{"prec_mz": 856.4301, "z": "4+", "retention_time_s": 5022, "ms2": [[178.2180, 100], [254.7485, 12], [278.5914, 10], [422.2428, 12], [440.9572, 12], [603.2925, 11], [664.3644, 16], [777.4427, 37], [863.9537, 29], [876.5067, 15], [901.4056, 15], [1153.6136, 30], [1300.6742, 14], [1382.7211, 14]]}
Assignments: y5 at 664.3644, y6 at 777.4427, y7 at 876.5067, y9 at 1153.6136, y10 at 1300.6742, y14++ at 863.9537
Candidates, best first:
1) ETLQEGPKQEALQEDPLESFNYVLSK(gg)STK, probability 55%
Measured neutral mass: 3421.691 Da

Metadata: Sample from Homo sapiens. Sample details: strain: HEK293T; material: cells; genotype: mysterin ATPase mutant (K2426A/K2775A) overexpression; extract: K-ε-GG ubiquitin remnant peptide enrichment. The protease here was trypsin. Fragment spectra were generated by HCD and measured on Orbitrap Fusion Lumos.